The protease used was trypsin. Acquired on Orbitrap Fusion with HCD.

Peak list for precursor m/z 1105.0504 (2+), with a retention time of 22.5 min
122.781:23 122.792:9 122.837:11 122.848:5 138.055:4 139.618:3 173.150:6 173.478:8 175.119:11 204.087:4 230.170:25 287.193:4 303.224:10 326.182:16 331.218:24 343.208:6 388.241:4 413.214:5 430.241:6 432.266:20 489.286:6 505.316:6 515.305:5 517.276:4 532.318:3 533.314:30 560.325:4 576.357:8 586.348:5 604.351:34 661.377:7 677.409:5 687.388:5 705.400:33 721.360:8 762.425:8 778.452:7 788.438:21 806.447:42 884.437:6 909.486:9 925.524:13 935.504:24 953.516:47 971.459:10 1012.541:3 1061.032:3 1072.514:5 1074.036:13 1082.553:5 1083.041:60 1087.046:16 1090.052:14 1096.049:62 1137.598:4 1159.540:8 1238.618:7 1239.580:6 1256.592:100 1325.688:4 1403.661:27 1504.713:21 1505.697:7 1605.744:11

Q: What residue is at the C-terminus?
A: The residue is arginine (R).

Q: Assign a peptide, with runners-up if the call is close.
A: (tmt)-TTTATTFPSTSYGFSSPAR, probability 99%

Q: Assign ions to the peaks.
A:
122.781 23 n/a
122.792 9 n/a
122.837 11 n/a
122.848 5 n/a
138.055 4 n/a
139.618 3 n/a
173.150 6 n/a
173.478 8 n/a
175.119 11 y1+
204.087 4 n/a
230.170 25 tag ion
287.193 4 n/a
303.224 10 a1+
326.182 16 y3-NH3+
331.218 24 b1+
343.208 6 y3+
388.241 4 n/a
413.214 5 y4-NH3+
430.241 6 y4+
432.266 20 b2+
489.286 6 n/a
505.316 6 a3+
515.305 5 b3-H2O+
517.276 4 y5+
532.318 3 n/a
533.314 30 b3+
560.325 4 n/a
576.357 8 a4+
586.348 5 n/a
604.351 34 b4+
661.377 7 n/a
677.409 5 a5+
687.388 5 b5-H2O+
705.400 33 b5+
721.360 8 y7+
762.425 8 n/a
778.452 7 a6+
788.438 21 b6-H2O+
806.447 42 b6+
884.437 6 n/a
909.486 9 n/a
925.524 13 a7+
935.504 24 b7-H2O+
953.516 47 b7+
971.459 10 y9+
1012.541 3 n/a
1061.032 3 n/a
1072.514 5 y10+
1074.036 13 n/a
1082.553 5 n/a
1083.041 60 n/a
1087.046 16 n/a
1090.052 14 n/a
1096.049 62 parent-H2O++
1137.598 4 b9+
1159.540 8 y11+
1238.618 7 n/a
1239.580 6 n/a
1256.592 100 y12+
1325.688 4 b11+
1403.661 27 y13+
1504.713 21 y14+
1505.697 7 n/a
1605.744 11 y15+

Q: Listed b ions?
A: b1, b2, b3, b4, b5, b6, b7, b9 and b11.

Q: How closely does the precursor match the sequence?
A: With a calculated m/z of 1105.0524, the error comes to -1.8 ppm.